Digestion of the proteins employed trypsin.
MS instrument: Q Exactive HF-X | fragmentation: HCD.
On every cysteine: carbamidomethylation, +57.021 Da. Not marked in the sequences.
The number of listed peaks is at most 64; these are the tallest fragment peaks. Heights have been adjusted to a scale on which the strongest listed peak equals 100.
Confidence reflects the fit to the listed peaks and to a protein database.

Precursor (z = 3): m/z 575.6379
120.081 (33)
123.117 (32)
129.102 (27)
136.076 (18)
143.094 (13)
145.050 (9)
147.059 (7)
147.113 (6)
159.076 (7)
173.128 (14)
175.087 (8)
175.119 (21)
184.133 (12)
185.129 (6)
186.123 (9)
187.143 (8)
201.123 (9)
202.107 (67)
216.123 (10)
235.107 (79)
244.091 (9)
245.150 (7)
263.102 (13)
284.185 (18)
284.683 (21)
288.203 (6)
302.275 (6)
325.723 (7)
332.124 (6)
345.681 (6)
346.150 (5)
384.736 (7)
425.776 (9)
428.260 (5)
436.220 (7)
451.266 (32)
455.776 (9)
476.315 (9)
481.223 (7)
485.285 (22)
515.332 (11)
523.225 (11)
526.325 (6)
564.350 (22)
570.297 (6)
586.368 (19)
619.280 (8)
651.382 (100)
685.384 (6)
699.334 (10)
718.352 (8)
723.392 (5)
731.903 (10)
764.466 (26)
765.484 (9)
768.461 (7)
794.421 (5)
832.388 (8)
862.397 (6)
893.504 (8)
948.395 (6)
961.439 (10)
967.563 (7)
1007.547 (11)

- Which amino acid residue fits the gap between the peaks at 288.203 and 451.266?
  Observed difference: 163.063. Matching residue: tyrosine (Y). Residue mass: 163.063.

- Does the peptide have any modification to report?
  None to report.

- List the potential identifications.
  DFGKNGVNELSIYLR, probability 99%

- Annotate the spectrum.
  120.081 is immonium F, 136.076 is immonium Y, 173.128 is int. LS-CO, 175.119 is y1, 186.123 is int. GK, 201.123 is int. LS, 235.107 is a2, 244.091 is int. NE, 263.102 is b2, 288.203 is y2, 451.266 is y3, 481.223 is b9²⁺, 564.350 is y4, 619.280 is b6, 651.382 is y5, 718.352 is b7, 723.392 is y13-NH3²⁺, 731.903 is y13²⁺, 764.466 is y6, 832.388 is b8, 893.504 is y7, 961.439 is b9, 1007.547 is y8